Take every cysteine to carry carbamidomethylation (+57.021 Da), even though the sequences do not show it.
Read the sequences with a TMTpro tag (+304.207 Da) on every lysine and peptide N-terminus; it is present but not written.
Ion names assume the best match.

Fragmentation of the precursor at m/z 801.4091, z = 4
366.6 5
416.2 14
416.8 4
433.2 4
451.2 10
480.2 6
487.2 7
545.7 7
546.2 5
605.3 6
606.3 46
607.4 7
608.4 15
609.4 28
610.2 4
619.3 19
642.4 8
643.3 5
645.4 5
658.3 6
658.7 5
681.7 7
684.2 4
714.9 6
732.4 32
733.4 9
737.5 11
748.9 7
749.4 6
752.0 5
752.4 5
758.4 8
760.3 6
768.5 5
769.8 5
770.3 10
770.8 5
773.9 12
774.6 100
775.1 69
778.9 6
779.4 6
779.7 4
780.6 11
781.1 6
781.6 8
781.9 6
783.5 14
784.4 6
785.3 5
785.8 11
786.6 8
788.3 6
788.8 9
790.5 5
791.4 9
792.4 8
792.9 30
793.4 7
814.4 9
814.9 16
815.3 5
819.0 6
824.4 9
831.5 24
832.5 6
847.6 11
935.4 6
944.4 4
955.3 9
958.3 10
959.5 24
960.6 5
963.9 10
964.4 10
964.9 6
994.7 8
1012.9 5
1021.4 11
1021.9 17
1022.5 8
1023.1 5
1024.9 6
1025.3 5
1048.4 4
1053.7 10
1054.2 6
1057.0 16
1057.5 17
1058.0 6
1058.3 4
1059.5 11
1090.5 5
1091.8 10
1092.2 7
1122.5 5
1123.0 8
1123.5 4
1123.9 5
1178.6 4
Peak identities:
m/z 451.2: y1
m/z 645.4: y3
m/z 964.4: y15²⁺
m/z 1021.9: y16²⁺
m/z 1057.0: y17²⁺
m/z 1122.5: y18²⁺
m/z 791.4: y19³⁺
m/z 619.3: b3
m/z 732.4: b4
m/z 831.5: b5
m/z 959.5: b6
m/z 1090.5: b7
m/z 1053.7: b17²⁺
m/z 814.4: y12²⁺ or b5-NH3
m/z 733.4: b4 isotope
m/z 832.5: b5 isotope
m/z 960.6: b6 isotope
Proposed peptide: ENALVQMADGNQAQLAM(ox)SHLN(deam)GHK, 0.98
Chemical formula: C122[13C]14H222N36[15N]4O44S2
Error: -2.6 ppm
Explained intensity: 21%
Species: Homo sapiens
Neutral mass: 3201.607 Da

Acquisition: Sample origin: Homo sapiens. Conditions of this sample: strain: Ramos; material: cells; extract: streptavidin enrichment of probe-labelled proteins (protein-directed ABPP); method: TMT multiplex, MS3, Orbitrap; multiplexed conditions: DMSO or competitors FWG-1A, FWG-1B, FWG-2A, FWG-2B (50 µM, 3 h) followed by alkyne probes FWG-3A, FWG-3B, FWG-4A, FWG-4B (10 µM, 1 h); fraction: 07. Protease: trypsin. Fragmentation mode: CID. Fragment masses are of low resolution, good to about 0.5 m/z.